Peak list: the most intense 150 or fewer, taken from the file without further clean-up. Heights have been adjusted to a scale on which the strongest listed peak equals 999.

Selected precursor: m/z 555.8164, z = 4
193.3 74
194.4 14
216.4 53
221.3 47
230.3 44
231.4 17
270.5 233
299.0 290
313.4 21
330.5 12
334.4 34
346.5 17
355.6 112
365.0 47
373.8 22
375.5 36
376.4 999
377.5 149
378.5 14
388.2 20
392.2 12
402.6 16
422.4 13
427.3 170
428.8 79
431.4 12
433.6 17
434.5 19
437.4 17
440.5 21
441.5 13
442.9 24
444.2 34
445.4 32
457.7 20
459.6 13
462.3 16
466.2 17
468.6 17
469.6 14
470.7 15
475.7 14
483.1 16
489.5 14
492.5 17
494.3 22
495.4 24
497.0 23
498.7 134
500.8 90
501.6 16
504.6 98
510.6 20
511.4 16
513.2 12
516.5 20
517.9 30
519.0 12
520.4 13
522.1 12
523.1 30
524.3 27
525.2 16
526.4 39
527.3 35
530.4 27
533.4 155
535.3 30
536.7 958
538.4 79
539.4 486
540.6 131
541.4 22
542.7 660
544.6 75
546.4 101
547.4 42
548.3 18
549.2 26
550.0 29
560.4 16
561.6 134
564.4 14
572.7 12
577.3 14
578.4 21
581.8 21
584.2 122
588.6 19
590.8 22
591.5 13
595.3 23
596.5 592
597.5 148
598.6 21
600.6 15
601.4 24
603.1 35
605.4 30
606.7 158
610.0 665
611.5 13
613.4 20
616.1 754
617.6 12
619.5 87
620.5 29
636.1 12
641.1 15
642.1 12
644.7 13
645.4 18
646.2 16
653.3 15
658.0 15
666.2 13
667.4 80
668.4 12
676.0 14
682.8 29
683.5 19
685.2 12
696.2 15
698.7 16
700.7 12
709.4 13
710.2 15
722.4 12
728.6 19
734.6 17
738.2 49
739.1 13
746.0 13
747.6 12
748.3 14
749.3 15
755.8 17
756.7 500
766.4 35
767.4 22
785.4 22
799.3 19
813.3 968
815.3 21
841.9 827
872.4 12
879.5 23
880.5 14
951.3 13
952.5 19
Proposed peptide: DDASK(tmt)PVHLTAFLGYK(tmt) (0.99)
Elemental formula: C97[13C]8H164N22[15N]2O28 | Share of listed intensity explained: 57% | Species: Mus musculus | Stretches of unproven order: D1-K5, P6-V7, H8-F12
Fragment annotation:
y2++: 270.5
y3++: 299.0
y4++: 355.6
y1: 376.4
y1 isotope: 377.5
y9+++: 427.3
y2: 539.4
b13+++: 542.7
b14+++: 561.6
y3: 596.5
y3 isotope: 597.5
b15+++: 616.1
y11++: 738.2
b12++: 756.7
b13++: 813.3
b14++: 841.9

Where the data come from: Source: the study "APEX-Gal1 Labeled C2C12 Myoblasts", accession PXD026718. The material is from Mus musculus. The proteins underwent trypsin digestion. Spectra from Orbitrap Fusion, fragmentation method CID. Fragment m/z values are accurate only to about 0.5.